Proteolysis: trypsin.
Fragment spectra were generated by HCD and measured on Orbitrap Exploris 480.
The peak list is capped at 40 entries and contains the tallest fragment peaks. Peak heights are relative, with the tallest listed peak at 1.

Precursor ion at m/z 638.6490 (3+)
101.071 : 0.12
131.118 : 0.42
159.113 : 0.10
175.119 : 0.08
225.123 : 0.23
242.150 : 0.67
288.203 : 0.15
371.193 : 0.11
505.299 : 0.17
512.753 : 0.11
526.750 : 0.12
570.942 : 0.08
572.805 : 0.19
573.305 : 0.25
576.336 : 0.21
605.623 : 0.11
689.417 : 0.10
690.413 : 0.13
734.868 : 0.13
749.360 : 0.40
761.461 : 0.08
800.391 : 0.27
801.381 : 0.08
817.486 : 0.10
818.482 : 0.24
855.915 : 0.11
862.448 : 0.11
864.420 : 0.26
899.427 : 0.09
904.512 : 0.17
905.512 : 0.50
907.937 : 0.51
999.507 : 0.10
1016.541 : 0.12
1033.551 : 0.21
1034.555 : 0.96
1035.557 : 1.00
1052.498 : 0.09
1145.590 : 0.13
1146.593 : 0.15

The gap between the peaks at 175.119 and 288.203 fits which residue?
Gap of 113.084 observed, consistent with residue mass 113.084 for leucine or isoleucine (L/I).

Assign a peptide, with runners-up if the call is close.
VSQMTRPDHISNMEIR - 99%

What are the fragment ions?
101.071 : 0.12 imm Q
131.118 : 0.42 ?
159.113 : 0.10 a2
175.119 : 0.08 y1
225.123 : 0.23 ?
242.150 : 0.67 ?
288.203 : 0.15 y2
371.193 : 0.11 ?
505.299 : 0.17 ?
512.753 : 0.11 ?
526.750 : 0.12 b9++
570.942 : 0.08 ?
572.805 : 0.19 ?
573.305 : 0.25 ?
576.336 : 0.21 ?
605.623 : 0.11 y15+++
689.417 : 0.10 ?
690.413 : 0.13 ?
734.868 : 0.13 y12++
749.360 : 0.40 y6
761.461 : 0.08 ?
800.391 : 0.27 y13++
801.381 : 0.08 ?
817.486 : 0.10 ?
818.482 : 0.24 ?
855.915 : 0.11 y14-NH3++
862.448 : 0.11 y7
864.420 : 0.26 y14++
899.427 : 0.09 y15-NH3++
904.512 : 0.17 ?
905.512 : 0.50 ?
907.937 : 0.51 y15++
999.507 : 0.10 y8
1016.541 : 0.12 ?
1033.551 : 0.21 ?
1034.555 : 0.96 ?
1035.557 : 1.00 ?
1052.498 : 0.09 b9
1145.590 : 0.13 ?
1146.593 : 0.15 ?
Likely interfering peptide: LQESGALAGSTLK (2+, m/z 637.85): 242.150 b2, 371.193 b3, 505.299 y5, 576.336 y6, 689.417 y7, 904.512 y10, 1033.551 y11